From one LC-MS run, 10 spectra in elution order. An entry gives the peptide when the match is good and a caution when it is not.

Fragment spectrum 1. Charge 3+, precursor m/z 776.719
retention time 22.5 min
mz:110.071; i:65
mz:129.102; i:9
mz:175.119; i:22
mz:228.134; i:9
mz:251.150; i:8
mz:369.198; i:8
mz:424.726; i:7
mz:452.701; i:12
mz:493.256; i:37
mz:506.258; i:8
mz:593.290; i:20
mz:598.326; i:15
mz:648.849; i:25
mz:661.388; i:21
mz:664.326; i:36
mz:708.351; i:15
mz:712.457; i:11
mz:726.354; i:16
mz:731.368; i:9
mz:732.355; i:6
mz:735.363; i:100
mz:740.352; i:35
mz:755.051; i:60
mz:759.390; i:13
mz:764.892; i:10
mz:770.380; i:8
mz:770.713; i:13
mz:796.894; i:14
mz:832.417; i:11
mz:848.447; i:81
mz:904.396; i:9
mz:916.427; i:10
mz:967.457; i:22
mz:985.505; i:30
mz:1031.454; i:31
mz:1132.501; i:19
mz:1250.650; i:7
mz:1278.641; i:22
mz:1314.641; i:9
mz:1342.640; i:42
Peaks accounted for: 110.071 -> immonium H, 175.119 -> y1, 228.134 -> b2, 251.150 -> internal LH, 369.198 -> y3, 424.726 -> y8^2+, 493.256 -> y9^2+, 506.258 -> y4, 593.290 -> y5, 598.326 -> y11^2+, 648.849 -> y12^2+, 664.326 -> y6, 735.363 -> y7, 740.352 -> b13^2+, 755.051 -> precursor-64^3+, 770.380 -> precursor-18^3+, 770.713 -> precursor-17^3+, 796.894 -> b14^2+, 832.417 -> b15^2+, 848.447 -> y8, 916.427 -> b8, 967.457 -> b9-64, 985.505 -> y9, 1031.454 -> b9, 1132.501 -> b10, 1278.641 -> b12-64, 1314.641 -> a12, 1342.640 -> b12
Peptide matches: {"INVM[Oxidation]NRGDDTPLHLAASHGHR picked at isotope +1": 0.99}
Modified residues: oxidation on M4
Cleavages seen: 12 of 20
Taxon: Homo sapiens
Precursor neutral mass: 2327.135 Da (M+1 peak)
Residues whose order the peaks leave open: I1-N2, V3-D8, P11-L12, G19-H20

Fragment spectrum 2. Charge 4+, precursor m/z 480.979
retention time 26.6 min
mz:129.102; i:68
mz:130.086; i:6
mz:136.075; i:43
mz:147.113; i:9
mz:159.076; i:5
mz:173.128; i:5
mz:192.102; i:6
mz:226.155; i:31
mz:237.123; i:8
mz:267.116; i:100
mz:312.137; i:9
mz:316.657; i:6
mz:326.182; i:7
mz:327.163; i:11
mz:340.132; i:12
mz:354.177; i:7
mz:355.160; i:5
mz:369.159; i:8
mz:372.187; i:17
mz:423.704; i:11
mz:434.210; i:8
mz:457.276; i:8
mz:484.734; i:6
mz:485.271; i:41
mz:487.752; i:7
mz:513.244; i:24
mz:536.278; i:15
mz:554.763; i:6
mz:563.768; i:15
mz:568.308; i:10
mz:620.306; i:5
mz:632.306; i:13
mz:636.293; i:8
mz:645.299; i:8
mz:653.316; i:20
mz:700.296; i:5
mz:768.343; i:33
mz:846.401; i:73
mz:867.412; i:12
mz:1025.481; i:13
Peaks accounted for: 129.102 -> y1-18, 130.086 -> y1-17, 136.075 -> immonium Y, 147.113 -> y1, 159.076 -> internal TG, 316.657 -> b6^2+, 327.163 -> y4^2+, 354.177 -> b4-18, 355.160 -> b4-17, 372.187 -> b4, 434.210 -> y6^2+, 457.276 -> a5, 484.734 -> y7^2+, 485.271 -> b5, 513.244 -> y8^2+, 554.763 -> y9-18^2+, 563.768 -> y9^2+, 568.308 -> b6-64, 632.306 -> b6, 636.293 -> y4-17, 645.299 -> y10^2+, 653.316 -> y4, 768.343 -> y5, 867.412 -> y6, 1025.481 -> y8
Peptide matches: {"KGADIM[Oxidation]YTGTVDC[Carbamidomethyl]W[Trp->Kynurenin]RK": 0.90}
Modified residues: oxidation on M6, carbamidomethylation on C13 and oxidation to kynurenine on W14
Cleavages seen: 10 of 15
Precursor neutral mass: 1919.887 Da
Residues whose order the peaks leave open: K1-D4, C13-R15

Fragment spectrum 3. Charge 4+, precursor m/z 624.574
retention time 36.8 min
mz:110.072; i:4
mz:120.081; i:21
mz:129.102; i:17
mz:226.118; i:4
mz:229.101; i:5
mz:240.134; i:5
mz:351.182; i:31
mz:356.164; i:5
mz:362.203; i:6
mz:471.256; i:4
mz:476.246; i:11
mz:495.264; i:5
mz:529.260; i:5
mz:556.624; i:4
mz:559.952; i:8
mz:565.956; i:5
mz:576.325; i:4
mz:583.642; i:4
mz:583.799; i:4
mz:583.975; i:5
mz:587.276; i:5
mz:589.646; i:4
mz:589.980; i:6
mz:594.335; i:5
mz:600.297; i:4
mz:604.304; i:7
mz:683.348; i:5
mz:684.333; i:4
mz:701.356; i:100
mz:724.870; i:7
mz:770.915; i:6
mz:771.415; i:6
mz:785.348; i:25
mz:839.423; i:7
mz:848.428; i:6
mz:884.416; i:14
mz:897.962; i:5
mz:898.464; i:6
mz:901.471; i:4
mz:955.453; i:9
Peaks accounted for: 110.072 -> immonium H, 120.081 -> immonium F, 129.102 -> y1-18, 226.118 -> internal PQ, 229.101 -> a2, 351.182 -> y7^2+, 356.164 -> b3, 362.203 -> y4, 476.246 -> y5, 495.264 -> internal KHQT, 565.956 -> b15^3+, 583.799 -> y11^2+, 587.276 -> y6-17, 604.304 -> y6, 683.348 -> y7-18, 684.333 -> y7-17, 701.356 -> y7, 724.870 -> b13-18^2+, 770.915 -> y14^2+, 771.415 -> y14^2+ M+1, 785.348 -> b7, 839.423 -> b15-18^2+, 848.428 -> b15^2+, 884.416 -> b8, 897.962 -> b16^2+, 898.464 -> b16^2+ M+1, 901.471 -> y9, 955.453 -> b9
Peptide matches: {"C[Pyro-carbamidomethyl]LVEKGDVAFVKHQTVPQNTGGK": 0.70}
Precursor neutral mass: 2494.267 Da

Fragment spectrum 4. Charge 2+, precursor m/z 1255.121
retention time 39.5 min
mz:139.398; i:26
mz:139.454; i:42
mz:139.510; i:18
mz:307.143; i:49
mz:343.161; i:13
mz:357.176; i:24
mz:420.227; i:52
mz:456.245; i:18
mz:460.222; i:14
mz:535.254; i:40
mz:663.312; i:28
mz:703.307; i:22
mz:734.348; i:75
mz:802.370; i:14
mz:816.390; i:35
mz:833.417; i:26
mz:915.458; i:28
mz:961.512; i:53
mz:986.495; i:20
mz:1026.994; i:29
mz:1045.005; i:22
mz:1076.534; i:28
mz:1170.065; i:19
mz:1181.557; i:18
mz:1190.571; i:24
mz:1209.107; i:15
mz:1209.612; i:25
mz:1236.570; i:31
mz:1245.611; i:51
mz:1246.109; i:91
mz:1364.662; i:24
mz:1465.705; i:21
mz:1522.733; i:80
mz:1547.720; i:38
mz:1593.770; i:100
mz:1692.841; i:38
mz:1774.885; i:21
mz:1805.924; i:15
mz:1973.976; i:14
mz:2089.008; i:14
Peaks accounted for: 307.143 -> y2, 343.161 -> internal GGEV, 357.176 -> b4, 420.227 -> y3, 456.245 -> b5, 460.222 -> internal VSC[Carbamidomethyl]L, 535.254 -> y4, 663.312 -> y5, 703.307 -> b7, 734.348 -> y6, 816.390 -> b8, 833.417 -> y7, 915.458 -> b9, 961.512 -> y8, 986.495 -> b10, 1026.994 -> y18^2+, 1045.005 -> b20^2+, 1076.534 -> y9, 1181.557 -> b22^2+, 1236.570 -> y10, 1245.611 -> precursor-18^2+, 1246.109 -> precursor-17^2+, 1364.662 -> y11, 1465.705 -> y12, 1522.733 -> y13, 1547.720 -> b15, 1593.770 -> y14, 1692.841 -> y15, 1774.885 -> b17, 1805.924 -> y16, 1973.976 -> b19, 2089.008 -> b20
Peptide matches: {"LGGEVSC[Carbamidomethyl]LVAGTKC[Carbamidomethyl]DKVAQDLC[Carbamidomethyl]K picked at isotope +1": 0.99}
Modified residues: carbamidomethylation on C7, carbamidomethylation on C14 and carbamidomethylation on C22
Cleavages seen: 18 of 22
Taxon: Homo sapiens
Precursor neutral mass: 2508.227 Da (M+1 peak)
Residues whose order the peaks leave open: L1-E4, S6-C7

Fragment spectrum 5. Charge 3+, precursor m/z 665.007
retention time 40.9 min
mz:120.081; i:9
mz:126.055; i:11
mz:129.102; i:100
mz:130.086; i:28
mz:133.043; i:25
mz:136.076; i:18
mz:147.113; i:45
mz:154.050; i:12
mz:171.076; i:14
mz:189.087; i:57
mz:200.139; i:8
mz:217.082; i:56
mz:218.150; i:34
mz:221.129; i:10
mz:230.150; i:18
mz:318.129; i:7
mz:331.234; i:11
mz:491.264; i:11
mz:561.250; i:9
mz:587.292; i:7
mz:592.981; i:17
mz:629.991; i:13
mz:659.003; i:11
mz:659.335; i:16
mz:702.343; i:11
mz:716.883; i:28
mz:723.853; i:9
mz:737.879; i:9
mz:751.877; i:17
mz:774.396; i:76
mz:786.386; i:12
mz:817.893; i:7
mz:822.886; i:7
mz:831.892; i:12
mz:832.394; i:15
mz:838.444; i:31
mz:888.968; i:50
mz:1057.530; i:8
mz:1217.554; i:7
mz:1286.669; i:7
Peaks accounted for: 120.081 -> immonium F, 129.102 -> y1-18, 130.086 -> y1-17, 133.043 -> immonium C(cam), 147.113 -> y1, 189.087 -> a2, 200.139 -> y2-18, 217.082 -> b2, 218.150 -> y2, 230.150 -> internal TK, 318.129 -> b3, 331.234 -> y3, 491.264 -> y4, 561.250 -> b5, 592.981 -> y15^3+, 659.003 -> precursor-18^3+, 659.335 -> precursor-17^3+, 702.343 -> b12^2+, 716.883 -> y12^2+, 751.877 -> b13^2+, 774.396 -> y13^2+, 822.886 -> b14-18^2+, 831.892 -> b14^2+, 832.394 -> b14^2+ M+1, 838.444 -> y14^2+, 888.968 -> y15^2+
Peptide matches: {"SETKDLLFRD[Dehydrated]DTVC[Carbamidomethyl]LAK": 0.30, "SETKDLLFRDD[Dehydrated]TVC[Carbamidomethyl]LAK": 0.30, "SETKDLLFRDDT[Dehydrated]VC[Carbamidomethyl]LAK": 0.25}
Taxon: Homo sapiens
Precursor neutral mass: 1991.999 Da

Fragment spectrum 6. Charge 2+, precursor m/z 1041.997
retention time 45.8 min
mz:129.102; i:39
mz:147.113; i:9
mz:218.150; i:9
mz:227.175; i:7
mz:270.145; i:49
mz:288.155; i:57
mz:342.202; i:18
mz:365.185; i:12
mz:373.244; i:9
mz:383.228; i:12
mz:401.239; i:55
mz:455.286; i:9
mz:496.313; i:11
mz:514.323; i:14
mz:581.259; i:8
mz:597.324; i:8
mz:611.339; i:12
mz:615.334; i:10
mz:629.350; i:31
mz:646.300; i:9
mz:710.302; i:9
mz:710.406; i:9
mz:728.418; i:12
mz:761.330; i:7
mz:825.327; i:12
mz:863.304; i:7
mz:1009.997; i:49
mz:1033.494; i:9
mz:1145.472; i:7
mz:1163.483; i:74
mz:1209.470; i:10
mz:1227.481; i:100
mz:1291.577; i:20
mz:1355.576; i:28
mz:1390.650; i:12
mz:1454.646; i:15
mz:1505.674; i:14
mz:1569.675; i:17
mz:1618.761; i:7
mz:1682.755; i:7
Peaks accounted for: 129.102 -> y1-18, 147.113 -> y1, 218.150 -> y2, 227.175 -> internal IL, 270.145 -> b3-18, 288.155 -> b3, 342.202 -> internal LLD, 365.185 -> y3, 373.244 -> a4, 383.228 -> b4-18, 401.239 -> b4, 455.286 -> internal ILLD, 496.313 -> b5-18, 514.323 -> b5, 581.259 -> y5, 611.339 -> b6-18, 629.350 -> b6, 646.300 -> y6-64, 710.302 -> y6, 710.406 -> b7-18, 728.418 -> b7, 761.330 -> y7-64, 825.327 -> y7, 1009.997 -> precursor-64^2+, 1163.483 -> y10-64, 1209.470 -> y10-18, 1227.481 -> y10, 1291.577 -> y11-64, 1355.576 -> y11, 1390.650 -> y12-64, 1454.646 -> y12, 1505.674 -> y13-64, 1569.675 -> y13, 1618.761 -> y14-64, 1682.755 -> y14
Peptide matches: {"SSILLDVKPW[Trp->Kynurenin]DDETDM[Oxidation]AK": 0.85}
Modified residues: oxidation to kynurenine on W10 and oxidation on M16
Cleavages seen: 12 of 17
Taxon: Homo sapiens
Precursor neutral mass: 2081.979 Da
Residues whose order the peaks leave open: S1-I3, P9-D11, T14-D15

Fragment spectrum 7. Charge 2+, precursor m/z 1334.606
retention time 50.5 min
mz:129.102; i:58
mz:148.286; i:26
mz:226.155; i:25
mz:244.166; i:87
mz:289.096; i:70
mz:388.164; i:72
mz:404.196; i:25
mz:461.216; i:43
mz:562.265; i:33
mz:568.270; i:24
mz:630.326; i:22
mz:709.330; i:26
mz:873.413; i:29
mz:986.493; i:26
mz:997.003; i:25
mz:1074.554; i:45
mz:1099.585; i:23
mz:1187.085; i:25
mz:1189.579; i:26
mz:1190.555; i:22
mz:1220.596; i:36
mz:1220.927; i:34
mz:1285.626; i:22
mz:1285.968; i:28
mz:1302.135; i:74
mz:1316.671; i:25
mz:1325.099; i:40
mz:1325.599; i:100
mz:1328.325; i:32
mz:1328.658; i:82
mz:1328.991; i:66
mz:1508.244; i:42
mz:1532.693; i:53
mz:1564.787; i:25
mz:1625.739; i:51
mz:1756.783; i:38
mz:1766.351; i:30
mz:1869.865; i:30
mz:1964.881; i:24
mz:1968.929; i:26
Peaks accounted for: 129.102 -> y1-18, 226.155 -> y2-18, 244.166 -> y2, 289.096 -> b2, 388.164 -> b3, 404.196 -> y3, 461.216 -> y4, 562.265 -> y5, 709.330 -> y6, 1325.099 -> precursor-18^2+, 1325.599 -> precursor-18^2+ M+1, 1532.693 -> y13
Peptide matches: {"C[Carbamidomethyl]QVFEETQIGGERYNFFTGC[Carbamidomethyl]PK picked at isotope +1": 0.90}
Modified residues: carbamidomethylation on C1 and carbamidomethylation on C20
Cleavages seen: 8 of 21
Taxon: Homo sapiens
Precursor neutral mass: 2667.197 Da (M+1 peak)
Residues whose order the peaks leave open: C1-Q2, F4-I9, G10-F16, P21-K22

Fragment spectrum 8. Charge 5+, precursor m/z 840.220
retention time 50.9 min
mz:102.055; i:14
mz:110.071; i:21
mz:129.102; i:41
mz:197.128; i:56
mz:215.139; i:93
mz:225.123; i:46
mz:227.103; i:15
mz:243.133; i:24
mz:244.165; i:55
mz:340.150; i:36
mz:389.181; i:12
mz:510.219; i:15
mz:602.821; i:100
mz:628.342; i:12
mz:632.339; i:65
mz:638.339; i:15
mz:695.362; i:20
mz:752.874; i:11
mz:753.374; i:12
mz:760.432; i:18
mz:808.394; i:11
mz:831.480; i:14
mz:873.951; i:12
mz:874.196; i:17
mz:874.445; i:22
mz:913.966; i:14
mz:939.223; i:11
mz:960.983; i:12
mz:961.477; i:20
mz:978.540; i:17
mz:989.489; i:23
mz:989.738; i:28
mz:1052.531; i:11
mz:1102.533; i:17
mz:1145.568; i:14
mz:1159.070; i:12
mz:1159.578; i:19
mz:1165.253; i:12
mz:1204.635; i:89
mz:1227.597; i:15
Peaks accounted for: 102.055 -> a1, 110.071 -> immonium H, 129.102 -> y1-18, 215.139 -> a2, 225.123 -> b2-18, 227.103 -> internal PE, 243.133 -> b2, 244.165 -> y2, 340.150 -> b3-18, 389.181 -> internal PYQ, 602.821 -> y10^2+, 632.339 -> y5, 638.339 -> y11^2+, 695.362 -> y12^2+, 752.874 -> y13^2+, 753.374 -> y13^2+ M+1, 760.432 -> y6, 978.540 -> y8, 1052.531 -> b20-18^2+, 1102.533 -> y19^2+, 1159.070 -> y20^2+, 1159.578 -> y20^2+ M+1, 1204.635 -> y10, 1227.597 -> y21^2+
Peptide matches: {"ELDSTGTPTGKESIVQVHIEVLDENDNAPEFAKPYQPK picked at isotope +1": 0.90}
Modified residues: none
Cleavages seen: 12 of 37
Taxon: Homo sapiens
Precursor neutral mass: 4196.064 Da (M+1 peak)
Residues whose order the peaks leave open: E1-L2, D3-V17, E20-N25, P29-E30, F31-A32, P34-Q36, P37-K38

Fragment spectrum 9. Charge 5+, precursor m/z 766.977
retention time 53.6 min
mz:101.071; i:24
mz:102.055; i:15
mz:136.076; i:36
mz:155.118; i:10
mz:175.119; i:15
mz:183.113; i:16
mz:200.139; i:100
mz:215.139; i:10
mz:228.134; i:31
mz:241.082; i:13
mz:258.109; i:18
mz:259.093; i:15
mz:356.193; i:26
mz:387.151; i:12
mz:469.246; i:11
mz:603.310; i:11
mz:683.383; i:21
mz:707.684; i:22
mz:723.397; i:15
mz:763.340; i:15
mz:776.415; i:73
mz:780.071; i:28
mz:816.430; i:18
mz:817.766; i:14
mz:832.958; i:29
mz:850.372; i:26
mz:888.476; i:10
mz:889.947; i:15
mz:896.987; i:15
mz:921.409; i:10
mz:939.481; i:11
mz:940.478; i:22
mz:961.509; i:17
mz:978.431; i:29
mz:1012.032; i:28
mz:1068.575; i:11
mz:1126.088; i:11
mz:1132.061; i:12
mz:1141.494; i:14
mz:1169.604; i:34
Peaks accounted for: 102.055 -> immonium E, 136.076 -> immonium Y, 175.119 -> y1, 258.109 -> internal AGE, 356.193 -> b7-18^2+, 469.246 -> b9^2+, 603.310 -> y5, 707.684 -> b21^3+, 723.397 -> b15^2+, 763.340 -> y6, 816.430 -> b17^2+, 850.372 -> y7, 889.947 -> b18^2+, 921.409 -> y8, 939.481 -> b19^2+, 978.431 -> y9, 1132.061 -> b23^2+, 1141.494 -> y10
Peptide matches: {"STDRVLGAHILGPGAGEM[Oxidation]VNEAALALEYGASC[Carbamidomethyl]EDIAR picked at isotope +1": 0.90}
Modified residues: oxidation on M18 and carbamidomethylation on C32
Cleavages seen: 14 of 36
Taxon: Homo sapiens
Precursor neutral mass: 3829.849 Da (M+1 peak)
Residues whose order the peaks leave open: S1-H9, I10-A15, G16-E17, N20-E21, L24-E27, E33-A36

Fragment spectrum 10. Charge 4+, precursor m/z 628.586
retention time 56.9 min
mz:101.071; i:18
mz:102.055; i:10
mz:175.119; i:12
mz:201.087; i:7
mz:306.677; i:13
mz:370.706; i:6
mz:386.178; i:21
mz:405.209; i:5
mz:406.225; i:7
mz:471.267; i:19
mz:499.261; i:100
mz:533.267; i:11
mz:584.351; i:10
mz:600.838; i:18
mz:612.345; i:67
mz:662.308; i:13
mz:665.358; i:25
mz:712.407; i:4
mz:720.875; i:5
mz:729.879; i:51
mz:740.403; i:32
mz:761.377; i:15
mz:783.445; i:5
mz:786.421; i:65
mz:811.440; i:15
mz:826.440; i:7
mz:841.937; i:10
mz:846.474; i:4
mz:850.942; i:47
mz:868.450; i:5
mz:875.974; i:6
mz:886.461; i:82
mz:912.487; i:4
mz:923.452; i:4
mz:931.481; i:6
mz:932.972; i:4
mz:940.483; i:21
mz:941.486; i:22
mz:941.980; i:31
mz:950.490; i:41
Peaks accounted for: 101.071 -> immonium Q, 102.055 -> immonium E, 175.119 -> y1, 201.087 -> internal AE, 306.677 -> b5^2+, 370.706 -> b6^2+, 386.178 -> b3, 405.209 -> y3, 406.225 -> b7^2+, 471.267 -> a4, 499.261 -> b4, 533.267 -> y4, 584.351 -> a5, 600.838 -> y10^2+, 612.345 -> b5, 662.308 -> y5, 665.358 -> y11^2+, 712.407 -> a6, 720.875 -> y12-18^2+, 729.879 -> y12^2+, 740.403 -> b6, 761.377 -> y6, 783.445 -> a7, 786.421 -> y13^2+, 811.440 -> b7, 826.440 -> b14^2+, 841.937 -> y14-18^2+, 850.942 -> y14^2+, 875.974 -> b15^2+, 886.461 -> y15^2+, 912.487 -> a8, 923.452 -> b8-17, 931.481 -> y8, 940.483 -> b8, 941.486 -> y16-18^2+, 941.980 -> y16-17^2+, 950.490 -> y16^2+
Peptide matches: {"RNN[Deamidated]LLQAELEELRAVVEQTER": 0.45, "RN[Deamidated]NLLQAELEELRAVVEQTER": 0.45}
Precursor neutral mass: 2510.315 Da

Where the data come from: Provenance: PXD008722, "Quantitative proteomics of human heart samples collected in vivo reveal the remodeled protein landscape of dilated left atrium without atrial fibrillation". Species sampled: Homo sapiens. Proteins were cut into peptides with trypsin. The fragmentation method was HCD, and the measurements were made on Q Exactive.